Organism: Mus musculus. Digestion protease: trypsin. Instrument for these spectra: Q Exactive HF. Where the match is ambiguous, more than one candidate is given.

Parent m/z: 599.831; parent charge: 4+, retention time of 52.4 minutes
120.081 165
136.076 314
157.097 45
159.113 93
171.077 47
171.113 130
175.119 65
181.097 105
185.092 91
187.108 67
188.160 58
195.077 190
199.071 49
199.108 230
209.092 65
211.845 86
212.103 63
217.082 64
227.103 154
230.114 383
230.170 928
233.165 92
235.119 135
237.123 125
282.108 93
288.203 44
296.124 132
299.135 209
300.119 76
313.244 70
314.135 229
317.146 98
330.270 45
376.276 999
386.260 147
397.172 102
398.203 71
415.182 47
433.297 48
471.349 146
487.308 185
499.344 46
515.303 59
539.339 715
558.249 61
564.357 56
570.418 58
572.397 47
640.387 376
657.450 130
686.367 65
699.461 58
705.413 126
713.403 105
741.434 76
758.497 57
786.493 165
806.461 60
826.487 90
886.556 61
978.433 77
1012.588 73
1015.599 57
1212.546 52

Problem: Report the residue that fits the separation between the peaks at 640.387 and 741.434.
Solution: Here the gap is 101.047, a match for threonine (T) with its residue mass of 101.048.

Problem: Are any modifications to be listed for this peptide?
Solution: Yes. Reportable: a TMT 6/10/11-plex tag on K6 and a TMT 6/10/11-plex tag on K17.

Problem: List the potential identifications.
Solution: TQSVLK[+229.1629]EPEPTDTTTYK[+229.1629]
Match confidence: 99%
Could also be: nothing close

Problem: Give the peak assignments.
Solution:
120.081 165 ?
136.076 314 immonium Y
157.097 45 ?
159.113 93 ?
171.077 47 ?
171.113 130 ?
175.119 65 ?
181.097 105 ?
185.092 91 ?
187.108 67 ?
188.160 58 ?
195.077 190 ?
199.071 49 ?
199.108 230 ?
209.092 65 ?
211.845 86 ?
212.103 63 b2-H2O
217.082 64 ?
227.103 154 ?
230.114 383 b2
230.170 928 cleaved tag
233.165 92 ?
235.119 135 ?
237.123 125 ?
282.108 93 ?
288.203 44 ?
296.124 132 int PTD-H2O
299.135 209 b3-H2O
300.119 76 b3-NH3
313.244 70 ?
314.135 229 int PTD
317.146 98 b3
330.270 45 ?
376.276 999 y1
386.260 147 ?
397.172 102 ?
398.203 71 b4-H2O
415.182 47 int PTDT
433.297 48 ?
471.349 146 ?
487.308 185 ?
499.344 46 ?
515.303 59 ?
539.339 715 y2
558.249 61 ?
564.357 56 ?
570.418 58 int VLK[+229.1629]
572.397 47 ?
640.387 376 y3
657.450 130 int SVLK[+229.1629]
686.367 65 ?
699.461 58 int VLK[+229.1629]E
705.413 126 ?
713.403 105 int K[+229.1629]EPE
741.434 76 y4
758.497 57 ?
786.493 165 ?
806.461 60 ?
826.487 90 ?
886.556 61 b6
978.433 77 ?
1012.588 73 ?
1015.599 57 b7
1212.546 52 ?

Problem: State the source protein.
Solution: NADH dehydrogenase [ubiquinone] flavoprotein 3, mitochondrial (Ndufv3, Q8BK30), residues 52 to 68.

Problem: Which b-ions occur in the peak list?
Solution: b2, b3, b6 and b7.